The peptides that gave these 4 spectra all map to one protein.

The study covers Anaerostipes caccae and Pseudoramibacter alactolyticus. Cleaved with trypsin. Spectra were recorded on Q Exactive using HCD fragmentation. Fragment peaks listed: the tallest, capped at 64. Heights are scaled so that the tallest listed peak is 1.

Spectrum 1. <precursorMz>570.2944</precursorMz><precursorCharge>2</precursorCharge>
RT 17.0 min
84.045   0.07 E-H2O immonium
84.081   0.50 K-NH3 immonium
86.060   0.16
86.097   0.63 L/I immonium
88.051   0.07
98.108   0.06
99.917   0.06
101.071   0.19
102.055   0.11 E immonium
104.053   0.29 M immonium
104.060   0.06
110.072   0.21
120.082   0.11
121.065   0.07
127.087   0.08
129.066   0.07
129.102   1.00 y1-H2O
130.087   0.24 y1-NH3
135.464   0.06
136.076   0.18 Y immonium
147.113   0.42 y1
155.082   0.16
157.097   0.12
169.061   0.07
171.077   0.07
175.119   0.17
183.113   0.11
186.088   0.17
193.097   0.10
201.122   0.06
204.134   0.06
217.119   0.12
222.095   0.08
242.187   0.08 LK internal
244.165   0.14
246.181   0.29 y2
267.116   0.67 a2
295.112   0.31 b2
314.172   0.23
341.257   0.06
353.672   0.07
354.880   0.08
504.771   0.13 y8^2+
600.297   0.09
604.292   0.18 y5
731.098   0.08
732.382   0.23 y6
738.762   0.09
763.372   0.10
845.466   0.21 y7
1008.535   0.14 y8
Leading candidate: MYLKNEDVK
Match confidence: 99%

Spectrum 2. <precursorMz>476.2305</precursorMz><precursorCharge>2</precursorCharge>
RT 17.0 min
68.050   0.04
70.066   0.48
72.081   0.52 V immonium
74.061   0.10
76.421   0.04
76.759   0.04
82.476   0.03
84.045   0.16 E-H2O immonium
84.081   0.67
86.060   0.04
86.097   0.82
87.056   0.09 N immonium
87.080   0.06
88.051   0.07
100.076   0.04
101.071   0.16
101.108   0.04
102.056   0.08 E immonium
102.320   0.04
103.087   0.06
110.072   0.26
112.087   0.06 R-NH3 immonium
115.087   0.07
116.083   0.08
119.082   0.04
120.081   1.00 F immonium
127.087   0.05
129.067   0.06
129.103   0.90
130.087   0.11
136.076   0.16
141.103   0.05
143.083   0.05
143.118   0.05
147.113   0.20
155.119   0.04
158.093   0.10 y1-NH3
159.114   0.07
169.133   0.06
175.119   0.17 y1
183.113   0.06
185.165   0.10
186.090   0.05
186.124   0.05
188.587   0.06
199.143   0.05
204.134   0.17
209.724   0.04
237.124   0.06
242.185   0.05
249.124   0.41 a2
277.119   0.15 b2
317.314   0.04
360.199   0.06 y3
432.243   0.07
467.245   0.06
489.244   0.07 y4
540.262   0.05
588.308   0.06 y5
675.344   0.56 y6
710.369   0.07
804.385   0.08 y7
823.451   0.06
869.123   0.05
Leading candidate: FESVENAR
Match confidence: 99%

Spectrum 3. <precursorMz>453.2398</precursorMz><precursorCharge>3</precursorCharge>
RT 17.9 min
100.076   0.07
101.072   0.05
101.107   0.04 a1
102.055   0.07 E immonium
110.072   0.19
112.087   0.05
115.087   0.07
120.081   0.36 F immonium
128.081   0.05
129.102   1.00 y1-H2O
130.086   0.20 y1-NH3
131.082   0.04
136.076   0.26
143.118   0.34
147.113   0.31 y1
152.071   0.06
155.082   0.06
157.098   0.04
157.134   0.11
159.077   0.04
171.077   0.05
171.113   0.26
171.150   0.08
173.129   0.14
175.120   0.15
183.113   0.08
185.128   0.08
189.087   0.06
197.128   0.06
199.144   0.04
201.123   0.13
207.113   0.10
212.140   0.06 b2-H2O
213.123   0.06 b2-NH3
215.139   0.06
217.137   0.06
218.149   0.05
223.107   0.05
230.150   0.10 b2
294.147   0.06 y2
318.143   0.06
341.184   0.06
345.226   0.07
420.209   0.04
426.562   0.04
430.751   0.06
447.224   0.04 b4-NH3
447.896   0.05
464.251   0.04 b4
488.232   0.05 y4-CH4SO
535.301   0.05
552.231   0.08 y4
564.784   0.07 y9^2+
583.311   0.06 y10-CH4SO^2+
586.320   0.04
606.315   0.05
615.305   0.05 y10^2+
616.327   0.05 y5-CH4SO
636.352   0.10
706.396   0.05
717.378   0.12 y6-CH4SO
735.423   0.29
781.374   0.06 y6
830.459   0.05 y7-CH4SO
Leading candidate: KTSFLTKEEM(ox)K
Match confidence: 99%

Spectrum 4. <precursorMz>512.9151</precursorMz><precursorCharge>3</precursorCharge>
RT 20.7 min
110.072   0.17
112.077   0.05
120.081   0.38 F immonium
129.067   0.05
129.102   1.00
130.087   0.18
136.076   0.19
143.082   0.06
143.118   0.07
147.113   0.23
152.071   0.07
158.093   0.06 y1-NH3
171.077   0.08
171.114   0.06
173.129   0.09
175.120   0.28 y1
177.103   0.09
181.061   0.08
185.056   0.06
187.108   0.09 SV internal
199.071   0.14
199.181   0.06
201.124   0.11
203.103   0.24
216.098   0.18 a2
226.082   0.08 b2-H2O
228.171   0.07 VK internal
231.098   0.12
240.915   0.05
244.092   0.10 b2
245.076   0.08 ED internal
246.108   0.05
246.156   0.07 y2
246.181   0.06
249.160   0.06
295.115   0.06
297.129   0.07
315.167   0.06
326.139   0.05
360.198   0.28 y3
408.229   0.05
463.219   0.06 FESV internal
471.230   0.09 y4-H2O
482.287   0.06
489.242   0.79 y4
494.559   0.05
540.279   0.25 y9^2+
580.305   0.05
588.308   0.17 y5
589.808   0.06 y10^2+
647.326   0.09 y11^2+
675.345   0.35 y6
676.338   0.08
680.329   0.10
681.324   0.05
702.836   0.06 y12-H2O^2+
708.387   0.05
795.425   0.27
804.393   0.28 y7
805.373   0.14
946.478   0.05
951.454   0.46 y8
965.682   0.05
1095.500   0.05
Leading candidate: NEDVKFESVENAR
Match confidence: 99%

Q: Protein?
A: Cupin domain protein (ANACAC_02820, B0MH58, Anaerostipes caccae).

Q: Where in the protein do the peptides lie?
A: MYLKNEDVK (1-9), NEDVKFESVENAR (5-17), FESVENAR (10-17), KTSFLTKEEMK (25-35).

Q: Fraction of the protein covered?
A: Coverage = 28/116 residues = 24%.